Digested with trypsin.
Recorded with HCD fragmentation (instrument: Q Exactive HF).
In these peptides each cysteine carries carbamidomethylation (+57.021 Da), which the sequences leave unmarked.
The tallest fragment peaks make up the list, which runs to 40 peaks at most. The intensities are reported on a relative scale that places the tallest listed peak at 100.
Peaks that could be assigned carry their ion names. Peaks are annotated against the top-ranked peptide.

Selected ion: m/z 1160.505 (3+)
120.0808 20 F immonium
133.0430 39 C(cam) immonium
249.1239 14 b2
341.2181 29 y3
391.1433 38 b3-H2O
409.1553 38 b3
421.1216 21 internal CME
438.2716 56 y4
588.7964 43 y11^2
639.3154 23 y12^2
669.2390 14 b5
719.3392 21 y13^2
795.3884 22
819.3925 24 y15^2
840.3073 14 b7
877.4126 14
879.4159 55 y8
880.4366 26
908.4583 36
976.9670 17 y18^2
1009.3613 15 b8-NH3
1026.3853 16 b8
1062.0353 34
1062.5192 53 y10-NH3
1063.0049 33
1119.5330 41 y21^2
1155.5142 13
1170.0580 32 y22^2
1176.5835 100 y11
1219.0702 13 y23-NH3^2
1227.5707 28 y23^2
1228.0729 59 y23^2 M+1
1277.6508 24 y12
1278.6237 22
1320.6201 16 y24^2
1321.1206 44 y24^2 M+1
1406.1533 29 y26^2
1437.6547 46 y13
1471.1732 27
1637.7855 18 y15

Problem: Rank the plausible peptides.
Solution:
- FTCMEGNWDTN[Deamidated]GLSLDSICTPTVGHCSPPPK (prob. 0.90)